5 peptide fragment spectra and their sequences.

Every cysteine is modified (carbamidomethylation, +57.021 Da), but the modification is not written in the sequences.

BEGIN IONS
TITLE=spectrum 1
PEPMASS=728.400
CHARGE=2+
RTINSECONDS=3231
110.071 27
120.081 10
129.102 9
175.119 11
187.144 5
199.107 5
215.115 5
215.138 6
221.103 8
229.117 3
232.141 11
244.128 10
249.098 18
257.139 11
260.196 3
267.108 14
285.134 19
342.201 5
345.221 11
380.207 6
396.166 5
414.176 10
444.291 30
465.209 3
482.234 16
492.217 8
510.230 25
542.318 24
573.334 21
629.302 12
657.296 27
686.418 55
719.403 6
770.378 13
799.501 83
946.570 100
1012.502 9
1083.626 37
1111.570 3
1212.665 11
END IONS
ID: SGVEHFILEVIGR
P(correct): 99%
Calculated mass: 1454.7882 Da
Observed mass: 1454.785 Da
Order taken from the database: S1-V3
Peak annotations: 110.071 (immonium H) | 120.081 (immonium F) | 175.119 (y1) | 215.115 (y2-NH3) | 229.117 (internal-VE) | 232.141 (y2) | 244.128 (b3) | 249.098 (internal-EH-H2O) | 257.139 (internal-HF-CO) | 267.108 (internal-EH) | 285.134 (internal-HF) | 342.201 (internal-LEV) | 345.221 (y3) | 396.166 (internal-EHF-H2O) | 414.176 (internal-EHF) | 444.291 (y4) | 482.234 (a5) | 492.217 (b5-H2O) | 510.230 (b5) | 542.318 (y9++) | 573.334 (y5) | 629.302 (a6) | 657.296 (b6) | 686.418 (y6) | 719.403 (prec-H2O++) | 770.378 (b7) | 799.501 (y7) | 946.570 (y8) | 1012.502 (b9) | 1083.626 (y9) | 1111.570 (b10) | 1212.665 (y10)

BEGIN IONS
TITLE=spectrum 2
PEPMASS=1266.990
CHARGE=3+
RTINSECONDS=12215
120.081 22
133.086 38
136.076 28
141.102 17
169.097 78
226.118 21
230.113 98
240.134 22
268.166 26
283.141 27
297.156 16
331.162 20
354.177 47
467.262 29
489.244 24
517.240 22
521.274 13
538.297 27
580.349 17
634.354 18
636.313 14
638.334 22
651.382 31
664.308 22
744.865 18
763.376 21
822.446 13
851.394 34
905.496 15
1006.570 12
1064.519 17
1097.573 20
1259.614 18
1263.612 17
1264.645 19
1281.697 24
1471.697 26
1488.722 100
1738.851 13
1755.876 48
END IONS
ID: ALPANAILNQFQPAAGGYFVPAVPQAQGRPPYYTPN
P(correct): 90%
Calculated mass: 3797.9318 Da
Observed mass: 3797.948 Da
Order taken from the database: A1-N5, L8-Q10, F11-Q12, P13-V20, P21-V23, P24-Q25, A26-Q27, G28-R29, P30-Y33, P35-N36
Peak annotations: 120.081 (immonium F) | 136.076 (immonium Y) | 141.102 (internal-PA-CO) | 169.097 (internal-PA) | 226.118 (internal-QP) | 230.113 (y2) | 240.134 (internal-PAA) | 268.166 (internal-VPA) | 283.141 (internal-PAN) | 297.156 (internal-QPA) | 331.162 (y3) | 354.177 (internal-PANA) | 467.262 (b5) | 517.240 (internal-PAAGGY) | 521.274 (b6-NH3) | 538.297 (b6) | 580.349 (internal-PANAIL) | 634.354 (b7-NH3) | 638.334 (internal-PQAQGR) | 651.382 (b7) | 744.865 (y13++) | 851.394 (y7) | 1006.570 (b10) | 1064.519 (y9) | 1263.612 (y11) | 1281.697 (b12) | 1471.697 (y13-NH3) | 1488.722 (y13) | 1738.851 (y16-NH3) | 1755.876 (y16)

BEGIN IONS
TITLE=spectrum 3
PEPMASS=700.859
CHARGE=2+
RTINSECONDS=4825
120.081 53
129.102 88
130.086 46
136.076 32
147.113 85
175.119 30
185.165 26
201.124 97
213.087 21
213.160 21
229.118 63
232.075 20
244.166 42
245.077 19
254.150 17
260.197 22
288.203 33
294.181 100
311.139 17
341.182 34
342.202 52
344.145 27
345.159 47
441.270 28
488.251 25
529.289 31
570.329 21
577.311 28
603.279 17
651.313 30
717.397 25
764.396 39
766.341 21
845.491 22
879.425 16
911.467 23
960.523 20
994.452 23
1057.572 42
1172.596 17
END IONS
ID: VEDPDKFYIFK
P(correct): 99%
Calculated mass: 1399.7024 Da
Observed mass: 1399.703 Da
Order taken from the database: V1-E2
Peak annotations: 120.081 (immonium F) | 129.102 (y1-H2O) | 130.086 (y1-NH3) | 136.076 (immonium Y) | 147.113 (y1) | 201.124 (a2) | 213.087 (internal-DP) | 229.118 (b2) | 245.077 (internal-ED) | 294.181 (y2) | 311.139 (internal-FY) | 341.182 (internal-PDK) | 344.145 (b3) | 488.251 (internal-PDKF) | 529.289 (y8++) | 570.329 (y4) | 651.313 (internal-PDKFY) | 717.397 (y5) | 764.396 (internal-PDKFYI) | 845.491 (y6) | 960.523 (y7) | 994.452 (b8) | 1057.572 (y8) | 1172.596 (y9)

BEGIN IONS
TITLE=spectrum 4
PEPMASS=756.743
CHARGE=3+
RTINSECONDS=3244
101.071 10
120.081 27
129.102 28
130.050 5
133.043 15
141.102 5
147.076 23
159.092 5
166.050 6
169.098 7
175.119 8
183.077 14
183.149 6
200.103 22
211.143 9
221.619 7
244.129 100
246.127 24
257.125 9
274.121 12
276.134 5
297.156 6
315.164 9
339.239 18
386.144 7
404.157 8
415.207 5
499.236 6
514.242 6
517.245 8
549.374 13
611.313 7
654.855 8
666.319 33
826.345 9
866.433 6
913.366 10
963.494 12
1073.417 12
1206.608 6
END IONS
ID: AQGWAPLKPLPPSAKDPAQAPQ
P(correct): 90%
Calculated mass: 2267.2063 Da
Observed mass: 2267.207 Da
Order taken from the database: A1-Q2, W4-A5, P6-L10, P11-D16, P17-Q19
Peak annotations: 101.071 (immonium Q) | 130.050 (y1-NH3) | 147.076 (y1) | 159.092 (immonium W) | 183.077 (b2-NH3) | 200.103 (b2) | 244.129 (y2) | 257.125 (b3) | 297.156 (y3-H2O) | 315.164 (y3) | 339.239 (internal-PLK) | 514.242 (b5) | 549.374 (internal-PLKPL) | 611.313 (y6) | 1206.608 (y12)

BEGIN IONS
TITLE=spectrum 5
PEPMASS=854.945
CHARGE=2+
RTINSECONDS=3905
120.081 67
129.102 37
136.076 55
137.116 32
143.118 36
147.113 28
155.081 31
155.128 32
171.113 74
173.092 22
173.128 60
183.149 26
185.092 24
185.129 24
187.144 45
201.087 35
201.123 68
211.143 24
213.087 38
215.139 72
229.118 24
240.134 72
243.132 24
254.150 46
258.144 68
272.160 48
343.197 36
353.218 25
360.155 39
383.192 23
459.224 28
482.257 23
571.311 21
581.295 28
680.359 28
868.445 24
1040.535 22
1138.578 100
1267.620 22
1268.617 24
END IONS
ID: VASLAEPDFVVTDFAK
P(correct): 90%
Calculated mass: 1707.8720 Da
Observed mass: 1707.875 Da
Order taken from the database: V1-A2, L4-A5, P7-V10, T12-A15
Peak annotations: 120.081 (immonium F) | 129.102 (y1-H2O) | 143.118 (a2) | 147.113 (y1) | 171.113 (b2) | 173.092 (internal-AE-CO) | 185.092 (internal-PD-CO) | 185.129 (internal-LA) | 201.087 (internal-AE) | 201.123 (y2-NH3) | 213.087 (internal-PD) | 240.134 (b3-H2O) | 254.150 (internal-ASL-H2O) | 258.144 (b3) | 272.160 (internal-ASL) | 343.197 (internal-ASLA) | 353.218 (b4-H2O) | 360.155 (internal-PDF) | 459.224 (internal-PDFV) | 571.311 (b6) | 581.295 (y5) | 680.359 (y6) | 1138.578 (y10) | 1267.620 (y11) | 1268.617 (y11 isotope)

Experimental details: Material from Homo sapiens was analysed. Fragmentation was carried out by HCD.